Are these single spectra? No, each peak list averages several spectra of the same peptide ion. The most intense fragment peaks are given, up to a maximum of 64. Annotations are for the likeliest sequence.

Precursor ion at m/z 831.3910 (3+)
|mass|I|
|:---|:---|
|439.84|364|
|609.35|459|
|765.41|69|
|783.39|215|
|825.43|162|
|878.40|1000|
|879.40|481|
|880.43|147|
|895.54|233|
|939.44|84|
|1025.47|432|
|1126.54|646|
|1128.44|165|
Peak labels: 878.40 (y7) | 1126.54 (y9) | 879.40 (y7 isotope) | 1025.47 (y8) | 439.84 (y7 2+) | 895.54 (b8) | 825.43 (parent-H2O 3+) | 765.41 (b7-NH3)
Call: DPQLAAWIEENVTFPC[Carbamidomethyl]TMVDR 0.60

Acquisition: The sample was prepared from Escherichia coli. These are HCD spectra. Fragment tolerance: 0.5 m/z.